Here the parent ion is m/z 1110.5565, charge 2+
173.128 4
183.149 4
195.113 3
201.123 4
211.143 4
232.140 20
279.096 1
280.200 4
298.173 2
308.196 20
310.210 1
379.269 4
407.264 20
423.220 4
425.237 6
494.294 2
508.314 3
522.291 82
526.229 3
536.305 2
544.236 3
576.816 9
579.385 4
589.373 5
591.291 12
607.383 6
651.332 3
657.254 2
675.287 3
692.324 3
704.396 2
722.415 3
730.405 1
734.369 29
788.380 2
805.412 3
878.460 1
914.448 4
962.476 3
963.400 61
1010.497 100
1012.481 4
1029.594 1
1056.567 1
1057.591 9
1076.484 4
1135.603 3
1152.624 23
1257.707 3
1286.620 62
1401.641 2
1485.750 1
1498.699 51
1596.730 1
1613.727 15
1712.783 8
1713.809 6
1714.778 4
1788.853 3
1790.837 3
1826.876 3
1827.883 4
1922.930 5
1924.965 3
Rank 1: SLPPIVDPDPLIPC(cam)DLMDGR 0.99
Modifications: carbamidomethylation on C14; Elemental formula: C97H158N24O31S2; Precursor error: +0.8 ppm; Share of listed intensity explained: 78%; From protein: Histone acetyltransferase p300 (EP300, Q09472); Protein positions: 1608-1627; Taxon: Homo sapiens; Measured neutral mass: 2219.098 Da; Stretches of unproven order: S1-L2, P4-I5, P10-L11, P13-D15, L16-D18, G19-R20
Annotation: 173.128 a2; 183.149 int. LP-CO; 195.113 int. PP; 201.123 b2; 211.143 int. LP; 232.140 y2; 298.173 b3; 308.196 int. LPP; 310.210 int. PIV; 407.264 int. PPIV; 423.220 int. PDPL; 425.237 int. PIVD; 508.314 b5; 522.291 int. PPIVD; 536.305 int. PDPLI; 579.385 a6; 589.373 b6-H2O; 591.291 y5; 607.383 b6; 692.324 y12-H2O 2+; 704.396 b7-H2O; 963.400 y8; 1010.497 y18 2+; 1076.484 y9; 1257.707 b12; 1286.620 y11; 1401.641 y12; 1498.699 y13; 1613.727 y14; 1712.783 y15; 1922.930 y17

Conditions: Taxonomy: Homo sapiens. Conditions of this sample: strain: K562; treatment: none (nuclear proteome); extract: nuclear extract, FASP digest; method: label-free, SAX fractionation; fraction: SAX pH 3. The method of fragmentation was HCD.